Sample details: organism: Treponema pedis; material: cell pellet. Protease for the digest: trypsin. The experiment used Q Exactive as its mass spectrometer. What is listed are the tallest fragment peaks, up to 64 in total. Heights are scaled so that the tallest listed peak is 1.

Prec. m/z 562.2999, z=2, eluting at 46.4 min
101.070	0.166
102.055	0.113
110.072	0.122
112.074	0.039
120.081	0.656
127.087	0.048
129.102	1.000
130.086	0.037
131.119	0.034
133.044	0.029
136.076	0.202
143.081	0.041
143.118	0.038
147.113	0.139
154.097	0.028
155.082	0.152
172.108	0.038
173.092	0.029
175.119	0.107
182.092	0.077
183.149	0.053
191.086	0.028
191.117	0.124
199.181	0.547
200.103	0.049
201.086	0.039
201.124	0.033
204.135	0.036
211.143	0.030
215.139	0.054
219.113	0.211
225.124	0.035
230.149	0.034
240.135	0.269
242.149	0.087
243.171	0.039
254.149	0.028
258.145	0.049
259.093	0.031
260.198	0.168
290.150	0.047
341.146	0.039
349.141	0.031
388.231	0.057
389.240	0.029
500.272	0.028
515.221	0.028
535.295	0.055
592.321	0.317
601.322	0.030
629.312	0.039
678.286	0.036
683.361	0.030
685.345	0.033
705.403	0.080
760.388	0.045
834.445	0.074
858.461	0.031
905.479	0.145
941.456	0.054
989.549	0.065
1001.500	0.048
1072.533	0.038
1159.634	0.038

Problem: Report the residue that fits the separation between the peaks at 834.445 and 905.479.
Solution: The gap is 71.034, which matches alanine (A), residue mass 71.037.

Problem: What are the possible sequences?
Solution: FAAELGFAAAR
Confidence in the match: 99%

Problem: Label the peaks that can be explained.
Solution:
Imm-E 102.06
Imm-F 120.08
y1 175.12
a2 191.12
b2 219.11
b3 290.15
y4 388.23
y5 535.30
y6 592.32
y7 705.40
y8 834.45
y9 905.48

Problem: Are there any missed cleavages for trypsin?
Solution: Zero.

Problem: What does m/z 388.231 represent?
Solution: Peak m/z 388.231 -> y4: the last 4 residues (AAAR), charge 1+.

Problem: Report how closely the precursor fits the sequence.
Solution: The calculated m/z equals 562.2984; accordingly, the error equals +2.7 ppm.